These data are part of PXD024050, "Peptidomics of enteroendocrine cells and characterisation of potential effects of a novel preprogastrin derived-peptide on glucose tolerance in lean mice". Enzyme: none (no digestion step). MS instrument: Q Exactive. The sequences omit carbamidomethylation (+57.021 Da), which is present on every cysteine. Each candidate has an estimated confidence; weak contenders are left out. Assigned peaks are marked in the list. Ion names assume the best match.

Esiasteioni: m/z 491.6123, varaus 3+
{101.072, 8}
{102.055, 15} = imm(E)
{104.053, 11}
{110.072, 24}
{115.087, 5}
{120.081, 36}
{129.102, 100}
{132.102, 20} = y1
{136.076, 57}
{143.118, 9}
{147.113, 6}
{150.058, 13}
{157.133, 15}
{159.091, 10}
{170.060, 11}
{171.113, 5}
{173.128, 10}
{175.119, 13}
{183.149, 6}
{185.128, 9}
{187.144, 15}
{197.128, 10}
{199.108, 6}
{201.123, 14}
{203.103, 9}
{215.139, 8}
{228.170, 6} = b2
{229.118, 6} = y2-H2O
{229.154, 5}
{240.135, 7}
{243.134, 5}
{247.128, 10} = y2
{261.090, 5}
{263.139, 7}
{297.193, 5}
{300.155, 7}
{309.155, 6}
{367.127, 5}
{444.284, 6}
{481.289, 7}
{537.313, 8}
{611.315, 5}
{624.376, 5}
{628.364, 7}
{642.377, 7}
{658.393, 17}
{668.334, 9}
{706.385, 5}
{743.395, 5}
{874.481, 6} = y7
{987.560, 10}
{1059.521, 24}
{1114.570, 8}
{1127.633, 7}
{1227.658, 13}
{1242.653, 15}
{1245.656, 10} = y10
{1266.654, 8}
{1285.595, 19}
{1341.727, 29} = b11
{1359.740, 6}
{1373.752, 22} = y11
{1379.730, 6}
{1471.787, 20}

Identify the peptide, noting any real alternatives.
VKEEIKKELEDL [confident, 99%]

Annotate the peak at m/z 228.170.
Peak at m/z 228.170, assigned b2: the first 2 residues (VK), charge 1+.

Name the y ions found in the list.
y1, y2, y7, y10 and y11.

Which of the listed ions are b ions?
b2 and b11.